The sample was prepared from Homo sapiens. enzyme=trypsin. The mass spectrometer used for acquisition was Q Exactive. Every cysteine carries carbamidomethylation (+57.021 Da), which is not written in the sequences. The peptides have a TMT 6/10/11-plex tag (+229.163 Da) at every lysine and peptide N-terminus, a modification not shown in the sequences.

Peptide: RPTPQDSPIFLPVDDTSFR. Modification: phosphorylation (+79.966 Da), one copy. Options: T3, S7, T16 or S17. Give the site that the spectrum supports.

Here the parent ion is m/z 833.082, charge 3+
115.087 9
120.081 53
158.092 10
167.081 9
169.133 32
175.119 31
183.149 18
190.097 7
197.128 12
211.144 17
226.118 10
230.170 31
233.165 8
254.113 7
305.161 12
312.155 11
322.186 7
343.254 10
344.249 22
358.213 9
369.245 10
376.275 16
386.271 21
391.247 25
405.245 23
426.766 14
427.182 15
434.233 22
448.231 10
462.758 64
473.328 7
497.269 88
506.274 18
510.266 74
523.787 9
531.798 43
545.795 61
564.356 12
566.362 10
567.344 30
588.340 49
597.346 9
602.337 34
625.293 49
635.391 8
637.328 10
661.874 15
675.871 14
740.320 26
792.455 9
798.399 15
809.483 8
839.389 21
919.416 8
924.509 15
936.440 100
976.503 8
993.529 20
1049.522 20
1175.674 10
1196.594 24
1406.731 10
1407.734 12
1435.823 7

Judged by b5++ at 405.245, b6++ at 462.758 and b6+ at 924.509, the fit is to S7 and not to T3. The ions y4+ at 510.266, y5+ at 625.293 and y8+ at 936.440 fit S7 and not T16. What is seen for y4+ at 510.266, y5+ at 625.293 and y8+ at 936.440 fits S7 and does not fit S17. It sits on S7: RPTPQDS[+79.9663]PIFLPVDDTSFR.

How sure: 99%
Peak labels:
120.081,Imm-F
158.092,y1-NH3+
169.133,int(PV-CO)
175.119,y1+
183.149,int(PI-CO)
197.128,int(PV)
211.144,int(PI)
226.118,int(PQ)
230.170,intact tag
305.161,y2-NH3+
312.155,int(PVD)
322.186,y2+
358.213,int(PIF)
386.271,b1+
405.245,b5++
427.182,int(PVDD)
462.758,b6++
497.269,b7-H3PO4++
510.266,y4+
545.795,b8-H3PO4++
566.362,b3-H2O+
567.344,b3-NH3+
602.337,b9-H3PO4++
625.293,y5+
675.871,b10-H3PO4++
740.320,y6+
792.455,b5-NH3+
809.483,b5+
839.389,y7+
919.416,y8-NH3+
924.509,b6+
936.440,y8+
993.529,b7-H3PO4+
1049.522,y9+
1196.594,y10+
1406.731,y12+
1407.734,y12+ M+1